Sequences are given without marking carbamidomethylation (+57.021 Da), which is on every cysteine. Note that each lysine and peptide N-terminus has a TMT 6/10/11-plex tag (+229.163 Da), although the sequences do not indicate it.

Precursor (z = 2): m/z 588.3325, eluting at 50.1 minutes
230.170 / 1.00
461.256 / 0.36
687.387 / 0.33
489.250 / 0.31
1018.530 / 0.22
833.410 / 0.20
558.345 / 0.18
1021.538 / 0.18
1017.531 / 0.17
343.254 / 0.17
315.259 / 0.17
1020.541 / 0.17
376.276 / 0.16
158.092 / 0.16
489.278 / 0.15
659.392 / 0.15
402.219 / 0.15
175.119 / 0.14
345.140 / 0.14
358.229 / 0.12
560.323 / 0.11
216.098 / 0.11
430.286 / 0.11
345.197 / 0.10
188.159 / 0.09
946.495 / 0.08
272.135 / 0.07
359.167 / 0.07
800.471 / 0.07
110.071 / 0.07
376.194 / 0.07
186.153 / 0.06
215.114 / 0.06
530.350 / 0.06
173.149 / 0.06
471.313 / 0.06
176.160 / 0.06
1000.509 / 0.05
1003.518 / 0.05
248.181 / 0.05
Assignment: LSQELSGGR
Match confidence: very high
Could also be: none close
Mods: only the fixed ones
Molecular formula: C46[13C]4H87N14[15N]O17
Intensity explained: 54%
Cleavages seen: 6 of 8
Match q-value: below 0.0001
Protein: Actin-related protein 3B (Actr3b, Q641P0)
Protein positions: 349-357
Protein's organism: Mus musculus
Observed mass: 1174.650 Da
Stretches of unproven order: S6-G8
Fragment matches:
y1-NH3	158.09
y1	175.12
y2-NH3	215.11
whole tag	230.17
y3-NH3	272.14
a1	315.26
b1	343.25
int SQE	345.14
y4-NH3	359.17
y4	376.19
b2	430.29
y5	489.28
a3	530.35
b3	558.35
a4	659.39
b4	687.39
b5	800.47
y8	833.41

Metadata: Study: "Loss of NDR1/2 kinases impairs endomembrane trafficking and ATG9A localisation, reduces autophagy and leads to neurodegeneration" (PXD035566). Sample origin: Mus musculus. Sample details: strain: C57BL/6J background; material: hippocampus; time: postnatal day 20; extract: total proteome (phospho-enrichment flow-through), high-pH reversed-phase fraction; tmt mix: 5 control and 5 Ndr1/2 double knockout hippocampi; fraction: high-pH fraction 4. Digest: trypsin. How were the spectra acquired? On Orbitrap Eclipse, using HCD.